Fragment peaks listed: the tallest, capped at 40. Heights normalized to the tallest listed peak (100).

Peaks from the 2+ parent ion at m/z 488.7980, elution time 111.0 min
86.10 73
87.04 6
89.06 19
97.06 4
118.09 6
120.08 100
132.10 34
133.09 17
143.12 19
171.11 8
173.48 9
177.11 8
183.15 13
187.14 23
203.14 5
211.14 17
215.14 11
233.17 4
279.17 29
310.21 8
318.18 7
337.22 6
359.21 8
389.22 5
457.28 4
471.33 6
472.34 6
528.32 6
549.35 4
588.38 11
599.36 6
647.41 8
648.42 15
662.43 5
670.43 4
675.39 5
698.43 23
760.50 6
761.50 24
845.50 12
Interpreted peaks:
immonium F	120.08
immonium L/I	86.10
y1	132.10
y2	279.17
b7	698.43
a2	143.12
internal PL	211.14
internal PL-CO	183.15
b8	845.50
y5	588.38
b2	171.11
internal PLV	310.21
b3	318.18
b6	599.36
b4	389.22
a7	670.43
internal PLVF	457.28
Possible identities:
1. GLFAPLVFL - 98%
PTMs: none; Mass error: +2.2 ppm; Protein match: Monocarboxylate transporter 1 (SLC16A1, P53985); Protein's organism: Homo sapiens; Observed mass: 975.581 Da; Order not fixed by the main ion series: G1-L2, P5-L6

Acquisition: Source species: Homo sapiens. Sample conditions: run type: fraction series; strain: SK-N-MC expressing HLA-A*02:01; material: cells; health: Ewing sarcoma; treatment: interferon gamma; dose: 100 IU/mL; time: 24 h; extract: HLA class I peptides (bb7.2 immunoprecipitation); fraction: 7. No protease digestion was performed before the peptides were measured. The instrument was Orbitrap Fusion, and the fragmentation method was HCD.